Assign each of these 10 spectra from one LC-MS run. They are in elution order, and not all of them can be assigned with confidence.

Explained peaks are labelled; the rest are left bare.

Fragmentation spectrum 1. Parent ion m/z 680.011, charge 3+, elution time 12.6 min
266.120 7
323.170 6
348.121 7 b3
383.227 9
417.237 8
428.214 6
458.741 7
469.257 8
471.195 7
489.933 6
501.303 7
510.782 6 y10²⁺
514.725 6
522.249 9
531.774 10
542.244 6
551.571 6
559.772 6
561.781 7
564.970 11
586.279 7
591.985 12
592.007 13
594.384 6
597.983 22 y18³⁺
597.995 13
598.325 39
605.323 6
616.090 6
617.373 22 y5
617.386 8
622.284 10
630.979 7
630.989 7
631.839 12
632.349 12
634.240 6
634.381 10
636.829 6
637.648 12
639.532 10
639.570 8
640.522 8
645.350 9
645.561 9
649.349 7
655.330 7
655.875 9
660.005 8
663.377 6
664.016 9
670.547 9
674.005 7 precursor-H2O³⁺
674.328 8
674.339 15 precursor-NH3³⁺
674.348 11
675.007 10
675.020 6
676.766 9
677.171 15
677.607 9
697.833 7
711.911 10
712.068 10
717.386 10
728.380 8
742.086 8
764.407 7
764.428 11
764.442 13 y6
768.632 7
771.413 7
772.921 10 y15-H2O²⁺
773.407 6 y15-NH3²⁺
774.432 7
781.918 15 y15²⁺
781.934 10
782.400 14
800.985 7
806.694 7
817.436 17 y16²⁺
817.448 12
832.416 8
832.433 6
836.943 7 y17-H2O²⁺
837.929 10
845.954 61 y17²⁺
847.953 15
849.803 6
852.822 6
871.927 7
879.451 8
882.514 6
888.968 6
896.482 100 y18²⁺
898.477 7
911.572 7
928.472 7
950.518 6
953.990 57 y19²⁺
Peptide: MDTGAGSIREAGGAFGKREK [fairly confident]
Bonds covered: 8 of 19
Organism: Mus musculus

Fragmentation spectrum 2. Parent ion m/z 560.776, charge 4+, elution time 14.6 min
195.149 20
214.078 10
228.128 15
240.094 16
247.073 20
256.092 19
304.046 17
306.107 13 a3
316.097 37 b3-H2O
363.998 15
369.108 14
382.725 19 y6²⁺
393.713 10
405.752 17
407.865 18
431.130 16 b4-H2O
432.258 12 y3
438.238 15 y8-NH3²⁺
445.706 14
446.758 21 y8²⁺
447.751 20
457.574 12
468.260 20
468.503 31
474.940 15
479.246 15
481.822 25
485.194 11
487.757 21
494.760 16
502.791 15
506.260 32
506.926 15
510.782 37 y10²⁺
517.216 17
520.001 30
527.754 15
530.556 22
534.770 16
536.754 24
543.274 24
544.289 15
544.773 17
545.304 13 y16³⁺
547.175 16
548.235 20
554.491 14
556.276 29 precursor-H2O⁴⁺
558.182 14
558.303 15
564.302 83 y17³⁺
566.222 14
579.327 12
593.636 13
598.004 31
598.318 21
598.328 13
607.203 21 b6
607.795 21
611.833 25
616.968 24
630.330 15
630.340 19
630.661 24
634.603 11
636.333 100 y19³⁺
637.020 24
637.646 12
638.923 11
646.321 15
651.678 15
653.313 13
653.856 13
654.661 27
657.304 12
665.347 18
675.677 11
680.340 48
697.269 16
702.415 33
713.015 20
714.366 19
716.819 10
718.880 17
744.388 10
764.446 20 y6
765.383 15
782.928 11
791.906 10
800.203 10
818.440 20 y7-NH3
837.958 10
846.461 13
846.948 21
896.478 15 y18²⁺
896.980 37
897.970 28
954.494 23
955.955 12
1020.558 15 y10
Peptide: DSMDTGAGSIREAGGAFGKREK [fairly confident]
Bonds covered: 8 of 21
Organism: Mus musculus

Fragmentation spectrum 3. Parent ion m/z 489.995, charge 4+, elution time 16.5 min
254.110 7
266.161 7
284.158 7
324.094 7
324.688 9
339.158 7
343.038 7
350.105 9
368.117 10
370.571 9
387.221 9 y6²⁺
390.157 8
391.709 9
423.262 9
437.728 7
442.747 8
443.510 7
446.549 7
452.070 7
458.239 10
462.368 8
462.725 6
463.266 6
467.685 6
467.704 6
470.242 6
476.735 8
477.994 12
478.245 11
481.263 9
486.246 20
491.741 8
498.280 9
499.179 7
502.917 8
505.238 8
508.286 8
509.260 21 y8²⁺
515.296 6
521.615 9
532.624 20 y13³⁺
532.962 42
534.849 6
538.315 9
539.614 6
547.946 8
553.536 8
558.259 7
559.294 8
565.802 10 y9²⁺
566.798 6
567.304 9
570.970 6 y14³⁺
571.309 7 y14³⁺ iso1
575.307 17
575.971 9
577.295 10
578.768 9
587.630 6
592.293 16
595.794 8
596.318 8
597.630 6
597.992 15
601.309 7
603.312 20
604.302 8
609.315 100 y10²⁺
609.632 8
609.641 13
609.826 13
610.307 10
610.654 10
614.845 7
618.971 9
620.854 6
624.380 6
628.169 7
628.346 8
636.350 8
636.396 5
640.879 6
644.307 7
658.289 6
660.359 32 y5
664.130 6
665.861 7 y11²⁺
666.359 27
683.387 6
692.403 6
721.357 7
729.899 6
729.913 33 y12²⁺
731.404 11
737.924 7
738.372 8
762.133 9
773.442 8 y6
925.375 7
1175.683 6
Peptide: MDDHKLSLDELHRKYG [confident]
Bonds covered: 9 of 15
Organism: Mus musculus

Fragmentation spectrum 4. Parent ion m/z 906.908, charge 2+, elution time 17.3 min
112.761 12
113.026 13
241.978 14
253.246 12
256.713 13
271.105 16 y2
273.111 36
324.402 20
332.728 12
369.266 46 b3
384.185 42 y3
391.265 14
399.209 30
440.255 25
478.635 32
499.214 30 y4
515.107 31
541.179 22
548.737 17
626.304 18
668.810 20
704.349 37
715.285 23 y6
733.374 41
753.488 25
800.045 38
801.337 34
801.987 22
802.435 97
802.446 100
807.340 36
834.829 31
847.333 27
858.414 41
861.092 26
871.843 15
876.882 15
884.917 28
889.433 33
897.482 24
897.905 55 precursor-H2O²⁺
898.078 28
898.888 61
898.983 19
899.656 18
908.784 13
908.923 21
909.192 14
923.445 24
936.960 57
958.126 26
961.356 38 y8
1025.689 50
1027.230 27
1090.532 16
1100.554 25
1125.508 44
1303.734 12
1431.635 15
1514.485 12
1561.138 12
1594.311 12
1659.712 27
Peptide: VIRPQEEDMTDDLDH [fairly confident]
Bonds covered: 6 of 14
Organism: Mus musculus

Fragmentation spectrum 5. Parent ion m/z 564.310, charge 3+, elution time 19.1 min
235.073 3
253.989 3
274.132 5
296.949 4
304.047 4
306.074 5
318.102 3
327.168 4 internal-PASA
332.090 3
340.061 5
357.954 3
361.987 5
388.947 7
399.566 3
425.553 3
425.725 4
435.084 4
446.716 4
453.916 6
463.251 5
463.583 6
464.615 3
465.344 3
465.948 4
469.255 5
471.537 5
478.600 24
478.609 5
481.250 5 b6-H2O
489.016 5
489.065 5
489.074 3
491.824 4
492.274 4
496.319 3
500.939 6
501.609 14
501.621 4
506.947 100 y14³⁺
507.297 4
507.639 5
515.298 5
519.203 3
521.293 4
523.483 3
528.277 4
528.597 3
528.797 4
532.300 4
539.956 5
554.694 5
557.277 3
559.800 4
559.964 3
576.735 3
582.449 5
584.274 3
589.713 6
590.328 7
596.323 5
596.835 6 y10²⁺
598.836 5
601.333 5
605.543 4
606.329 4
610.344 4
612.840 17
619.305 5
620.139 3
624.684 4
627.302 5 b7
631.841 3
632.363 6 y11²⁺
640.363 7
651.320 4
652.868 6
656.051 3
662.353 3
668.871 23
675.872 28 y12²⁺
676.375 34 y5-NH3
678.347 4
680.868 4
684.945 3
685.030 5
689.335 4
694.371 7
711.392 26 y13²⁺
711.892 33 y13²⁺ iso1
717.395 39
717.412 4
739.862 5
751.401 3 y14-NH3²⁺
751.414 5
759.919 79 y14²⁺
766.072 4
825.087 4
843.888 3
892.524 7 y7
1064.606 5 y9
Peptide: ATPASAQTAAKREIYL [fairly confident]
Bonds covered: 7 of 15
Organism: Mus musculus

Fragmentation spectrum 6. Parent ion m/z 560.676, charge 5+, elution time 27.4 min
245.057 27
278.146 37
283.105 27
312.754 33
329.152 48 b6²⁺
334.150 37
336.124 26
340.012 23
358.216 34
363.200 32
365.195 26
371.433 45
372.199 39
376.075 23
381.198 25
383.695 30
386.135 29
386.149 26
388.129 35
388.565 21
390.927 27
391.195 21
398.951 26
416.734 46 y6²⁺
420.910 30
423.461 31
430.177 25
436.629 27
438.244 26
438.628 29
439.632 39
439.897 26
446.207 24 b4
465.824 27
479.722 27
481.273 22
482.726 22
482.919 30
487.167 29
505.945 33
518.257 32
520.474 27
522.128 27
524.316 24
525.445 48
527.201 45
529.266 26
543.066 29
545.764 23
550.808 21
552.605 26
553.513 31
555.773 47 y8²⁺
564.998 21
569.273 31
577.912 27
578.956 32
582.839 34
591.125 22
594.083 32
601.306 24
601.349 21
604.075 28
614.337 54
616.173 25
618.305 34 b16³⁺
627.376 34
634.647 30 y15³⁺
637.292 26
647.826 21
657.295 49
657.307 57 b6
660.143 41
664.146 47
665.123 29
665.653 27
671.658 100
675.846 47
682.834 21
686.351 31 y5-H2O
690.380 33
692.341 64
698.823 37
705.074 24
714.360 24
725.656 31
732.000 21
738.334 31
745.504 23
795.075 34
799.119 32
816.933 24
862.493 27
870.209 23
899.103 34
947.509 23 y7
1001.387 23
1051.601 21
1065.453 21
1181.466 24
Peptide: DMKANPIQGFSAKWDYDKNEWKK [fairly confident]
Bonds covered: 6 of 22
Organism: Mus musculus

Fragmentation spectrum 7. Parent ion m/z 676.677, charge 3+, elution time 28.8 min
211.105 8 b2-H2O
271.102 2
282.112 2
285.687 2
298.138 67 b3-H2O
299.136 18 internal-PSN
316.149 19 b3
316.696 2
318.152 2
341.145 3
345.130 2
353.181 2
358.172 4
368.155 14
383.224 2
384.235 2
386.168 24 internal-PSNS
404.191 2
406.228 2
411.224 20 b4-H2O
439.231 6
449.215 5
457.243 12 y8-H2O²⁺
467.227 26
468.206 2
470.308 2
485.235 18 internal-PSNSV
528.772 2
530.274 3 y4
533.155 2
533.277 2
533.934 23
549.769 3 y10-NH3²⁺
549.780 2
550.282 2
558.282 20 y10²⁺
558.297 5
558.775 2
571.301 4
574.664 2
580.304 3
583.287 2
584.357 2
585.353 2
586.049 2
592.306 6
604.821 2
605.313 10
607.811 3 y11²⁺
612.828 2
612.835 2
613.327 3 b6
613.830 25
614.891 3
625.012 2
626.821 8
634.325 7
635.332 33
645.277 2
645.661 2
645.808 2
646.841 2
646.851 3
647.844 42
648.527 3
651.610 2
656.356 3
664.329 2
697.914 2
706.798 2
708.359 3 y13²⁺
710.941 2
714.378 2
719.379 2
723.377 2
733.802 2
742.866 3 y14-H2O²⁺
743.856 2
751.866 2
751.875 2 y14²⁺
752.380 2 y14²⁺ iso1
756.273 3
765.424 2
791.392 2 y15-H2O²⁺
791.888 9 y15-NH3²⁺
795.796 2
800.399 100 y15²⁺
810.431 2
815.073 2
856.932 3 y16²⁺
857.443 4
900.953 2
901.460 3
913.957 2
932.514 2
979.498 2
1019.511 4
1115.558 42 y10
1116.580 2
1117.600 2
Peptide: [Acetyl]-SVSIPSNSVPSSASRFQVH [fairly confident]
Bonds covered: 7 of 18
Organism: Mus musculus

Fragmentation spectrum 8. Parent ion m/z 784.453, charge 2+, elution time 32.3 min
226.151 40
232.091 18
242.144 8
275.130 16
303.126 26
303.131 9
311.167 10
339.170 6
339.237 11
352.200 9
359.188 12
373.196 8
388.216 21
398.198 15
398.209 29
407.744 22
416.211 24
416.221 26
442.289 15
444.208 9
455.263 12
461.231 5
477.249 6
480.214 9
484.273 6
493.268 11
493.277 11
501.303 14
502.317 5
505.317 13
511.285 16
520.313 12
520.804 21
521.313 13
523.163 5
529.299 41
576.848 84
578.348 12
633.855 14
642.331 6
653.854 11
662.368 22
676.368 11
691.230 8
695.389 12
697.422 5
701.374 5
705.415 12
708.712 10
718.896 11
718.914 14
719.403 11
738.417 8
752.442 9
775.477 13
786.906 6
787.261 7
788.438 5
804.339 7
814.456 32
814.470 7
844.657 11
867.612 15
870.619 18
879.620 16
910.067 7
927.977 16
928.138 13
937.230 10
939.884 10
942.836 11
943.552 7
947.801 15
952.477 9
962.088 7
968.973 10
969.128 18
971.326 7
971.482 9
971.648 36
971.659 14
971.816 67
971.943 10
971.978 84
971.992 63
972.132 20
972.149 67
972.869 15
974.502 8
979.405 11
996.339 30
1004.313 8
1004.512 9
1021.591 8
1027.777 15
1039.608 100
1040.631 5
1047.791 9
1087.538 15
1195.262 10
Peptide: unidentified

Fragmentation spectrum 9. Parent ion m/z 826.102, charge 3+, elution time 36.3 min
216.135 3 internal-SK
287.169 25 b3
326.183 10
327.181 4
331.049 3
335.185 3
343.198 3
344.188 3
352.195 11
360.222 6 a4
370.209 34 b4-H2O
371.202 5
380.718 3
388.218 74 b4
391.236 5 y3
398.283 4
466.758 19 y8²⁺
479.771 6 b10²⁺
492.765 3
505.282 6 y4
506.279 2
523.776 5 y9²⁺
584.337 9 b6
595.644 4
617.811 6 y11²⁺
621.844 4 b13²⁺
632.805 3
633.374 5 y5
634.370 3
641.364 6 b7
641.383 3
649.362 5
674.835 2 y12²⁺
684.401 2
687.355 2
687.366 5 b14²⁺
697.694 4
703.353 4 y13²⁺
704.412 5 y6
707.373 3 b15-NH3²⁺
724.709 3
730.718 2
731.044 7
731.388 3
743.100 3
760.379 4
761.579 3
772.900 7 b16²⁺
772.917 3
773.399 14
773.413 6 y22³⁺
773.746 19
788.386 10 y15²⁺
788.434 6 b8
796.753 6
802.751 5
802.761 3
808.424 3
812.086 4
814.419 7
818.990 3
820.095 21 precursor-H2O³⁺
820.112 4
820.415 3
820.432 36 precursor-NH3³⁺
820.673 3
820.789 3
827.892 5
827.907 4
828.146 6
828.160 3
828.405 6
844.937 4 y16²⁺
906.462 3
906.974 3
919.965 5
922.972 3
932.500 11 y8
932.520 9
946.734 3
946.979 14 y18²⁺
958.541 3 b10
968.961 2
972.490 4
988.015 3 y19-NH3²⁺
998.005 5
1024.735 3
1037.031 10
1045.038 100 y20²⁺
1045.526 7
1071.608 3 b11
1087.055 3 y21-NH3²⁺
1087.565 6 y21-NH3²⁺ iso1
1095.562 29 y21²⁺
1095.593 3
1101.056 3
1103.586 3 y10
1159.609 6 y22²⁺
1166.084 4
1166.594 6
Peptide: ASKTPVGFIGLGNMGNPMAKNLMK [confident]
Bonds covered: 18 of 23
Organism: Mus musculus

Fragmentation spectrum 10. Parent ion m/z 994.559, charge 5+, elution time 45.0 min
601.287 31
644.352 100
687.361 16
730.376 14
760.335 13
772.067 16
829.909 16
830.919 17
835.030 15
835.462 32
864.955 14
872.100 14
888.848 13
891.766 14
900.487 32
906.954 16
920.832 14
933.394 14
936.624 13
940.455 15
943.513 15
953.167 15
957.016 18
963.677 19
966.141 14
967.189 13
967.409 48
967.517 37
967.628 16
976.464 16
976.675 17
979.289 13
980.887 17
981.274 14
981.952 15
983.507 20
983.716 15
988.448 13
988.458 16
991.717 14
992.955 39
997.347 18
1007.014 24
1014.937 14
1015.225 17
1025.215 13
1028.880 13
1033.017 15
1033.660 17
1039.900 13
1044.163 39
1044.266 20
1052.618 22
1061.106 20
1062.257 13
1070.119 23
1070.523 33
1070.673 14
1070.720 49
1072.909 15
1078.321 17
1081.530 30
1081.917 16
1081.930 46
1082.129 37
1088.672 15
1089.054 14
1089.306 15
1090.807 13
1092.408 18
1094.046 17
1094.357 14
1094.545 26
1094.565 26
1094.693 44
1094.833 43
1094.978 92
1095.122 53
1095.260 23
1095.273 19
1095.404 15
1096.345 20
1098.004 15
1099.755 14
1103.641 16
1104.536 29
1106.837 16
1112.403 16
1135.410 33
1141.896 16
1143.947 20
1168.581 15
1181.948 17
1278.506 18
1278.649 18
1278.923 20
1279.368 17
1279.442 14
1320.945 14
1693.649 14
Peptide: no peptide assigned

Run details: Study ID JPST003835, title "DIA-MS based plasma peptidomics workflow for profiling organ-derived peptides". The origin of the sample is Mus musculus. Recorded for this sample: material: kidney; extract: endogenous peptide extract. Which protease was used? None; the peptides were measured undigested. Mass spectrometer: timsTOF HT.